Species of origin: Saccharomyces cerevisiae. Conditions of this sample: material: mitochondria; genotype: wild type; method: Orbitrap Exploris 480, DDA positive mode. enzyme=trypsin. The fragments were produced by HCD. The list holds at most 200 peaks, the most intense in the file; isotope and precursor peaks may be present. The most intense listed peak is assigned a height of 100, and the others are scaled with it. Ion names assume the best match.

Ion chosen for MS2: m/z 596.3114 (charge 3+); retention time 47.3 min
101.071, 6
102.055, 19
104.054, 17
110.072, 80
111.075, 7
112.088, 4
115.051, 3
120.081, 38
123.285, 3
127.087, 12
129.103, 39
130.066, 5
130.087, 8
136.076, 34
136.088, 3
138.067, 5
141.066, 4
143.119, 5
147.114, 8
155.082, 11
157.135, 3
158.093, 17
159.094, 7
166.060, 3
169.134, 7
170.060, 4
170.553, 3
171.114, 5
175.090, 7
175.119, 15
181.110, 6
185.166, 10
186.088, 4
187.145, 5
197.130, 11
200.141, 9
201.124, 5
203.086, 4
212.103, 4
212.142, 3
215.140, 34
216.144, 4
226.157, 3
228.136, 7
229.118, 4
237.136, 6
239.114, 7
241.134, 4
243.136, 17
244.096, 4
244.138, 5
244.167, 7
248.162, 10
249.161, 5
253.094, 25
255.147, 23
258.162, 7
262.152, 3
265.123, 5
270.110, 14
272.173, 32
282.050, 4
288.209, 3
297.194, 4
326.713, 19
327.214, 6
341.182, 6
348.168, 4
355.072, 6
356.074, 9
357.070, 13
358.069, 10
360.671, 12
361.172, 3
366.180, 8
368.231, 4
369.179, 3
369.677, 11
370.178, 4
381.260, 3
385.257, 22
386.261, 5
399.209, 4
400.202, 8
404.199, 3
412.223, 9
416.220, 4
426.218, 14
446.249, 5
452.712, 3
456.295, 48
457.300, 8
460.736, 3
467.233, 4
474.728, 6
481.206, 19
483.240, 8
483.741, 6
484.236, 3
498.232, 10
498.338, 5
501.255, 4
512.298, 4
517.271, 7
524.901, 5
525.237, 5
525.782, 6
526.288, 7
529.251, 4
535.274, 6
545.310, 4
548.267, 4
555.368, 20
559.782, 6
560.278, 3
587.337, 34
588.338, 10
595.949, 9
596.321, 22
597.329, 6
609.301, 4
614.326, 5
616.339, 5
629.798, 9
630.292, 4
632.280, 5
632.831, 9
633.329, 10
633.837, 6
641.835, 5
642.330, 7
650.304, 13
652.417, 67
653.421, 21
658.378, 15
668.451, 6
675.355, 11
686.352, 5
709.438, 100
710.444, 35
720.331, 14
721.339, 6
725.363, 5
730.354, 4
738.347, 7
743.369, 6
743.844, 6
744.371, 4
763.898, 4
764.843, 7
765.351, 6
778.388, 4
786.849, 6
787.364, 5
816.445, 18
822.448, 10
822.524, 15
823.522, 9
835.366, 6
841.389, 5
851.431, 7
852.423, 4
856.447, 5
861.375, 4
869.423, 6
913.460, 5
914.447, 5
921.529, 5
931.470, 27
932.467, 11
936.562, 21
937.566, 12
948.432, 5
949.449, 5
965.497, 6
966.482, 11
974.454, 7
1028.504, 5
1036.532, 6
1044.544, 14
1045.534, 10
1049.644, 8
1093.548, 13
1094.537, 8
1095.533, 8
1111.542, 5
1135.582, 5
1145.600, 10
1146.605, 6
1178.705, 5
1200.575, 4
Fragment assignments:
mz,ion
110.072,H immonium
456.295,y4
215.140,a2
587.337,y5
136.076,Y immonium
272.173,y2
931.470,y9
255.147,y2-NH3
385.257,y3
102.055,E immonium
816.445,y8
243.136,b2
158.093,y1-NH3
104.054,M immonium
658.378,y6
175.119,y1
1044.544,y10
932.467,y9 M+1
633.329,y12-NH3^2
1145.600,y11
588.338,y5 M+1
632.831,y12-H2O^2
400.202,internal-YVH
457.300,y4 M+1
111.075,H immonium M+1
642.330,b5
1146.605,y11 M+1
743.369,b6
913.460,y9-H2O
641.835,y12^2
914.447,y9-NH3
1111.542,b10-H2O
386.261,y3 M+1
244.138,b2 M+1
725.363,b6-H2O
1028.504,b9
763.898,y14-H2O^2
112.088,R-NH3 immonium
744.371,b6 M+1
216.144,a2 M+1
368.231,y3-NH3
Ranked matches:
#1 LEYVHTLN[Deamidated]GTAMAIPR (0.99)
Modified residues: deamidation on N8
Calculated monoisotopic mass: 1785.9084 Da
Error: +2.2 ppm
Matched intensity: 32%
Cleavages seen: 13 of 15
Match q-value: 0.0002
Protein: Serine--tRNA ligase, mitochondrial (DIA4, P38705)
Protein positions: 398-413
Observed mass: 1785.912 Da
Order taken from the database: L1-E2, Y3-V4